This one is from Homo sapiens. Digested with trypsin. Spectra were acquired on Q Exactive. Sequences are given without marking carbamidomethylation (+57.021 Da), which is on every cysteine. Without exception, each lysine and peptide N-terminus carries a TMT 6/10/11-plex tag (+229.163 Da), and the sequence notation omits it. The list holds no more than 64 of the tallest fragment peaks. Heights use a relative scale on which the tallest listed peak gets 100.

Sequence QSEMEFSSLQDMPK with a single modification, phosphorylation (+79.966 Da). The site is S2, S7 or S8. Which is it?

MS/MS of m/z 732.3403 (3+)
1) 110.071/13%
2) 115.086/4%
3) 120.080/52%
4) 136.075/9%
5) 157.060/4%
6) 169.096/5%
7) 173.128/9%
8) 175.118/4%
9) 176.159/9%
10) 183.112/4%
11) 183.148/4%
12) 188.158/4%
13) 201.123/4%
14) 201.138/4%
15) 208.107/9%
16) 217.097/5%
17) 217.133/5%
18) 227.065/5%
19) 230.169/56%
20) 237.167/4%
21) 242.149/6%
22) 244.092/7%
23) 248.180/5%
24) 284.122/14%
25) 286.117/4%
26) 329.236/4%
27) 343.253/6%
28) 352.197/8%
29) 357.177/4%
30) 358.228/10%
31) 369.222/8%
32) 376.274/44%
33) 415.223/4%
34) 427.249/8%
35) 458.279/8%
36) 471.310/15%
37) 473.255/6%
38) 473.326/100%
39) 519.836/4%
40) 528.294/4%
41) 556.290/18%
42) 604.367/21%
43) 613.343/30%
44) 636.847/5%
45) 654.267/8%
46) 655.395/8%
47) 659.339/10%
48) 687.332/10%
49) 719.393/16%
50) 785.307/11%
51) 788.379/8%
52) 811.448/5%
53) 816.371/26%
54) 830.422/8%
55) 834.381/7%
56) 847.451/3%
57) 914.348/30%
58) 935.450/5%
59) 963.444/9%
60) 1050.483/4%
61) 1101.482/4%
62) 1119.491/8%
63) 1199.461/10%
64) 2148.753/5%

b3 at 654.267, b4 at 785.307 and b5 at 914.348: consistent with S2, not with S7. With the modification on S2 there is a fit to b3 at 654.267, b4 at 785.307 and b5 at 914.348; with it on S8 there is not. Position of the modification: S2. Written out: QS[Phospho]EMEFSSLQDMPK.

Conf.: 0.99
Interpreted peaks:
- 376.274: y1
- 473.326: y2
- 237.167: y2^2
- 604.367: y3
- 719.393: y4
- 847.451: y5
- 358.228: b1
- 654.267: b3
- 785.307: b4
- 914.348: b5
- 830.422: y5-NH3
- 415.223: y5-H2O^2
- 427.249: b2-H3PO4
- 556.290: b3-H3PO4
- 687.332: b4-H3PO4
- 816.371: b5-H3PO4
- 963.444: b6-H3PO4
- 173.128: internal SL-CO
- 183.112: internal SL-H2O
- 201.123: internal SL
- 242.149: internal LQ
- 244.092: internal QD
- 357.177: internal LQD
- 120.080: imm(F)
- 230.169: cleaved tag